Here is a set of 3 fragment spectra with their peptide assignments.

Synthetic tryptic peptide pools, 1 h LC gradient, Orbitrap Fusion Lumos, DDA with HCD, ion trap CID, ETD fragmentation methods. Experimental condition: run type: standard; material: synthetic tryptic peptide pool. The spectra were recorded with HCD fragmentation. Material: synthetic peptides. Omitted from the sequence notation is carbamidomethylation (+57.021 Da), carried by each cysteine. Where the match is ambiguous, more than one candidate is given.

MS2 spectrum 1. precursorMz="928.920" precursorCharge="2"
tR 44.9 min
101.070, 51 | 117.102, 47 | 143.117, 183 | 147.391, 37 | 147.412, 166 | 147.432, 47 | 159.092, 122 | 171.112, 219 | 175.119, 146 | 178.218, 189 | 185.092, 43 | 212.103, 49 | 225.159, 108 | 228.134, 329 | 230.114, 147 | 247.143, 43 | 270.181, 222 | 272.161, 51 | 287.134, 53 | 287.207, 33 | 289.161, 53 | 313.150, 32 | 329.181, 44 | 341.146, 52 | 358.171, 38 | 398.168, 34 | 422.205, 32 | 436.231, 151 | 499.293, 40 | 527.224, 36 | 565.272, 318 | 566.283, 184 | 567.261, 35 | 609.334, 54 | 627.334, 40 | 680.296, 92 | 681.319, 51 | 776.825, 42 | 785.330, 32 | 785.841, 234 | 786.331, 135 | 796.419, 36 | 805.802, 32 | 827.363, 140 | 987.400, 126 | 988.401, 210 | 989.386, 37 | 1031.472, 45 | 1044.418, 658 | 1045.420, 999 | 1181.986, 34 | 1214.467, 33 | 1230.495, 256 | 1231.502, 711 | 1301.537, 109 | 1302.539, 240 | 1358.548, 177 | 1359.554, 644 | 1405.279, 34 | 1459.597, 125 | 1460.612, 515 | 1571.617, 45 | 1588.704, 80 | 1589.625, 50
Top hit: GLVQTGAWGCFDEFNR
ID confidence: firm
Alternative assignments: none
Cleavages seen: 14 of 15
Neutral mass: 1855.825 Da
Order taken from the database: G1-L2
Fragment ions: [(175.119, "y1+"), (289.161, "y2+"), (436.231, "y3+"), (565.272, "y4+"), (680.296, "y5+"), (827.363, "y6+"), (987.400, "y7+"), (1044.418, "y8+"), (1230.495, "y9+"), (1301.537, "y10+"), (1358.548, "y11+"), (1459.597, "y12+"), (171.112, "b2+"), (270.181, "b3+"), (499.293, "b5+"), (627.334, "b7+"), (785.330, "y13-H2O++"), (609.334, "b7-H2O+"), (143.117, "a2+"), (212.103, "internal TGA-H2O"), (230.114, "internal TGA"), (287.134, "internal QTG"), (329.181, "internal VQT"), (358.171, "internal QTGA"), (101.070, "imm Q"), (159.092, "imm W"), (566.283, "y4+ isotope")]

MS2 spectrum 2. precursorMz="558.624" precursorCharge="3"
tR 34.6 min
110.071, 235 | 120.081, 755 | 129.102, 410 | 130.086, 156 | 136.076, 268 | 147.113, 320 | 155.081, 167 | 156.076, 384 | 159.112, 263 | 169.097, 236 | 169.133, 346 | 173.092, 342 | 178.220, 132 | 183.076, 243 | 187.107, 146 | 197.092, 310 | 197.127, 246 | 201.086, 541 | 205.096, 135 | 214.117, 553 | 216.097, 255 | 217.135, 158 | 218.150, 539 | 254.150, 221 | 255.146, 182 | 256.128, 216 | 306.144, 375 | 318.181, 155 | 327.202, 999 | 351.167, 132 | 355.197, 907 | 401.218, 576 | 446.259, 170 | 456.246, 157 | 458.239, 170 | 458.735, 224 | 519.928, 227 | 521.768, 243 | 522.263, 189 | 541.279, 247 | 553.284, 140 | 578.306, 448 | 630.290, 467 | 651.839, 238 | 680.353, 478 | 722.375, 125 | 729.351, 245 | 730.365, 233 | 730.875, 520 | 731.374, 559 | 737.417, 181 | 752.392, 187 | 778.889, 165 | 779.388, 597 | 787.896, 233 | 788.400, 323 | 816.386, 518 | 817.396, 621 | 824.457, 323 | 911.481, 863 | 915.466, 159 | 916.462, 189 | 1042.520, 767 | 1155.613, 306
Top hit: VNTGFLMSSYKVEAK
ID confidence: firm
Alternative assignments: none
Cleavages seen: 12 of 14
Neutral mass: 1672.850 Da
Order taken from the database: Y10-K11, V12-E13
Fragment ions: [(147.113, "y1+"), (218.150, "y2+"), (446.259, "y4+"), (737.417, "y6+"), (824.457, "y7+"), (911.481, "y8+"), (456.246, "y8++"), (1042.520, "y9+"), (521.768, "y9++"), (1155.613, "y10+"), (578.306, "y10++"), (651.839, "y11++"), (680.353, "y12++"), (730.875, "y13++"), (787.896, "y14++"), (214.117, "b2+"), (129.102, "y1-H2O+"), (130.086, "y1-NH3+"), (778.889, "y14-H2O++"), (779.388, "y14-NH3++"), (197.092, "b2-NH3+"), (173.092, "internal EA-CO"), (183.076, "internal EA-H2O"), (201.086, "internal EA"), (205.096, "internal GF"), (216.097, "internal NT"), (306.144, "internal TGF"), (318.181, "internal GFL"), (120.081, "imm F"), (136.076, "imm Y"), (522.263, "y9++ isotope"), (731.374, "y13++ isotope"), (788.400, "y14++ isotope")]

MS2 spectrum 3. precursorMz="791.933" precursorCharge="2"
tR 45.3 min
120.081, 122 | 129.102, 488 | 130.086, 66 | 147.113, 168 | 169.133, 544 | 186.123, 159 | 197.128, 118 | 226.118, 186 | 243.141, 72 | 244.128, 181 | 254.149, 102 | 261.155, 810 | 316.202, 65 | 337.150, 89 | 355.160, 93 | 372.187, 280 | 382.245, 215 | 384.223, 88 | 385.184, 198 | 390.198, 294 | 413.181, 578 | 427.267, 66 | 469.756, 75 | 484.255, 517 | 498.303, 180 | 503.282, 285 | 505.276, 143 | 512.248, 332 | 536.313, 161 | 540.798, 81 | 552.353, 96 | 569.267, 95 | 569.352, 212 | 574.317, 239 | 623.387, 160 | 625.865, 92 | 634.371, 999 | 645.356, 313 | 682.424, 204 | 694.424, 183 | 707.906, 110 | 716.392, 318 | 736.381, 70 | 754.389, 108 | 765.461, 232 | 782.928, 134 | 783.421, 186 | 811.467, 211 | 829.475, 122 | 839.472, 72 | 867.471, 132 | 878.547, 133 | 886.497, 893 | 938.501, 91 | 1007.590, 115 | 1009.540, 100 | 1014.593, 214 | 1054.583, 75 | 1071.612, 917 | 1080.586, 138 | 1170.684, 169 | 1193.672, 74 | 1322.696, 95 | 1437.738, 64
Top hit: (pyro)-QGFPVGKGLAAALENK
ID confidence: firm
Alternative assignments: none
Cleavages seen: 14 of 15
Neutral mass: 1581.851 Da
Order taken from the database: Q1-G2
Fragment ions: [(147.113, "y1+"), (261.155, "y2+"), (390.198, "y3+"), (503.282, "y4+"), (574.317, "y5+"), (645.356, "y6+"), (716.392, "y7+"), (829.475, "y8+"), (886.497, "y9+"), (1014.593, "y10+"), (1071.612, "y11+"), (536.313, "y11++"), (1170.684, "y12+"), (634.371, "y13++"), (707.906, "y14++"), (413.181, "b4+"), (512.248, "b5+"), (569.267, "b6+"), (754.389, "b8+"), (867.471, "b9+"), (938.501, "b10+"), (469.756, "b10++"), (1009.540, "b11+"), (505.276, "b11++"), (1080.586, "b12+"), (540.798, "b12++"), (1193.672, "b13+"), (1322.696, "b14+"), (129.102, "y1-H2O+"), (130.086, "y1-NH3+"), (243.141, "y2-H2O+"), (244.128, "y2-NH3+"), (372.187, "y3-H2O+"), (811.467, "y8-H2O+"), (1054.583, "y11-NH3+"), (625.865, "y13-NH3++"), (736.381, "b8-H2O+"), (385.184, "a4+"), (484.255, "a5+"), (839.472, "a9+"), (782.928, "prec-H2O++"), (783.421, "prec-NH3++"), (169.133, "internal PV-CO"), (186.123, "internal GK"), (197.128, "internal PV"), (254.149, "internal PVG"), (382.245, "internal PVGK"), (552.353, "internal PVGKGL"), (120.081, "imm F")]